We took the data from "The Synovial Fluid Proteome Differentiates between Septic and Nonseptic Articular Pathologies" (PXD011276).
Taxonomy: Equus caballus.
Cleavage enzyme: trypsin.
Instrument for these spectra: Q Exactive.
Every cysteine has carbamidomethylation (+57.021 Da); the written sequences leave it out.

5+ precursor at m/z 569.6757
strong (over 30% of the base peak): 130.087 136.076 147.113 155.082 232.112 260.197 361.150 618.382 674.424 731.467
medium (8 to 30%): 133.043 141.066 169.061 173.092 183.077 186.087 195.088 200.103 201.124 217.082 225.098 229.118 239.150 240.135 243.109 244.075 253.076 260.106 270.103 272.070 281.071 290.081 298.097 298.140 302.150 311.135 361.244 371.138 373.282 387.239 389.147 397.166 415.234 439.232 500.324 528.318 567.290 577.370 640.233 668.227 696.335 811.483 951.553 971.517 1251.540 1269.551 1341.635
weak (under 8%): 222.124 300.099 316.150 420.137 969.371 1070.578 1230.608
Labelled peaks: [(130.087, "y1-NH3"), (133.043, "imm(C(cam))"), (136.076, "imm(Y)"), (147.113, "y1"), (155.082, "PG internal"), (173.092, "a2"), (183.077, "b2-H2O"), (195.088, "GH internal"), (200.103, "AQ internal"), (201.124, "EV-CO internal"), (217.082, "SE internal"), (225.098, "HS internal"), (229.118, "EV internal"), (232.112, "CV-CO internal"), (260.106, "CV internal"), (260.197, "y2"), (270.103, "CH-CO internal"), (272.070, "EC-H2O internal"), (290.081, "EC internal"), (298.097, "CH internal"), (298.140, "SEV-H2O internal"), (302.150, "PGF internal"), (311.135, "b3-H2O"), (316.150, "SEV internal"), (371.138, "VEC-H2O internal"), (373.282, "y3"), (389.147, "VEC internal"), (397.166, "VCH internal"), (415.234, "PGFL internal"), (420.137, "CVC internal"), (439.232, "b4-H2O"), (528.318, "PGFLL internal"), (567.290, "b5-H2O"), (577.370, "y5"), (674.424, "y6"), (696.335, "b6-H2O"), (811.483, "y7"), (971.517, "y8"), (1070.578, "y9"), (1230.608, "y10"), (1269.551, "b11-H2O"), (1341.635, "y11-H2O")]
Peptide: EAQKQEYGHSEVVECVCHPGFLLK (confidence 90%)
Mods: only the fixed ones | Bond coverage: 9 of 23 | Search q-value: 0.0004 | Measured neutral mass: 2843.342 Da
Probably co-isolated: ANGYLGTVTIK [z=2] - b2 186.087, b3 243.109, y3 361.244, y6 618.382, y7 731.467, y9 951.553